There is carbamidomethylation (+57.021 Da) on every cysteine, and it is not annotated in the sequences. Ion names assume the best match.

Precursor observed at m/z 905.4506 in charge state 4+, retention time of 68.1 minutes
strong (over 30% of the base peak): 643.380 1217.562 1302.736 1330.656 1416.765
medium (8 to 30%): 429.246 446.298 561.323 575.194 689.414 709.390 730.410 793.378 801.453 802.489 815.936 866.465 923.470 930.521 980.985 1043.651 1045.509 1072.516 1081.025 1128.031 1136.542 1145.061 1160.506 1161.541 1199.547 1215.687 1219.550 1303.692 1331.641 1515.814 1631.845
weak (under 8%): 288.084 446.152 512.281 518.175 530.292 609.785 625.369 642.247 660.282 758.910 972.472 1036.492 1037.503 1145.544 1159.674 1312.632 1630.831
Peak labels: 288.084 (int DDG), 429.246 (b4), 446.152 (int DNTD), 446.298 (y4), 512.281 (b5-H2O), 530.292 (b5), 561.323 (y5), 625.369 (b6-H2O), 643.380 (b6), 689.414 (y6), 730.410 (b7), 801.453 (b8), 802.489 (y7), 815.936 (y15²⁺), 866.465 (y16²⁺), 923.470 (y17²⁺), 972.472 (y18-NH3²⁺), 980.985 (y18²⁺), 1036.492 (y19-H2O²⁺), 1043.651 (y9), 1045.509 (b10), 1072.516 (y20-NH3²⁺), 1081.025 (y20²⁺), 1136.542 (y21-NH3²⁺), 1145.061 (y21²⁺), 1199.547 (b12-H2O), 1215.687 (y11), 1217.562 (b12), 1302.736 (y12), 1312.632 (b13-H2O), 1330.656 (b13), 1416.765 (y13), 1515.814 (y14)
Match: KSNVTISAEDDGIQAEDNTDVNSGDIQIKDSIVK 0.90
PTMs: none
Molecular formula: C149H248N42O62
Explained intensity: 76%
Cleavages seen: 22 of 33
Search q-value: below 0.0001
Protein match: Carbohydrate-binding domain-containing protein (IGS65_007965, A0AAX1K1I4)
Residues: 323-356
Species: Streptococcus mutans
Order taken from the database: K1-V4, E9-D10, D11-G12, A15-E16, G24-D25, I26-Q27, S31-K34

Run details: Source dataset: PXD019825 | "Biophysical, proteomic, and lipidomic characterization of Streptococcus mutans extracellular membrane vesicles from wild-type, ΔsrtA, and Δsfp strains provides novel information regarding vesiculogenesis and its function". The material is from Streptococcus mutans serotype C. Recorded for this sample: material: cytoplasmic membrane; medium: Terleckyj defined medium; genotype: srtA deletion. Peptides were produced with trypsin as the protease. Data were collected on Q Exactive HF.